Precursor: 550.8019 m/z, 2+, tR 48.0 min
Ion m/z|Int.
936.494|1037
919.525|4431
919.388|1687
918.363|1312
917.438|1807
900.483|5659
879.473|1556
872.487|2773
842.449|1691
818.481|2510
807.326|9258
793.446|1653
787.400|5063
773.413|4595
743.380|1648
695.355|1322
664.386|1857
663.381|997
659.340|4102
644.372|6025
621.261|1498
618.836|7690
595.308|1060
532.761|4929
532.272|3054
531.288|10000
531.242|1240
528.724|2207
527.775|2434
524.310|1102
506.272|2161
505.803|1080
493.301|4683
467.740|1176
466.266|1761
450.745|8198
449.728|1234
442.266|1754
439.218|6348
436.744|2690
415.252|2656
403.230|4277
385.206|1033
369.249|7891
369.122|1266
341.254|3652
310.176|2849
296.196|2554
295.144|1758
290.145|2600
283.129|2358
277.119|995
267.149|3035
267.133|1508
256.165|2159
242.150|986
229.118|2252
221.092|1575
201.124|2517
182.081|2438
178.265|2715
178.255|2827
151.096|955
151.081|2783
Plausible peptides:
* VTIQKTFTY, probability 98%
Modifications: none
Precursor mass error: -1.9 ppm
Backbone bonds with an ion: 6 of 8
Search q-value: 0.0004
From protein: Transient receptor potential cation channel subfamily M member 3 (TRPM3, Q9HCF6)
Position in protein: 420-428
Stretches of unproven order: V1-T2, T6-F7
Marked peaks:
- 450.745: y7++
- 900.483: y7
- 787.400: y6
- 919.525: b8
- 659.340: y5
- 296.196: b3-H2O
- 201.124: b2
- 818.481: b7
- 182.081: y1
- 283.129: y2
- 442.266: b4
- 531.242: y4
Probable co-eluting peptide: EVVEIQIDR/2 at m/z 550.80, with b2 229.118, y2 290.145, y3 403.230, y4 531.288, y5 644.372, y6 773.413, y7 872.487

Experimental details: Species of origin: Homo sapiens. Sample conditions: material: brain tumor tissue; clinical group: medulloblastoma; extract: HLA class I immunoprecipitation (W6/32). Was there a digestion step? No, the peptides were measured without protease treatment. Instrument: Orbitrap Fusion Lumos, CID.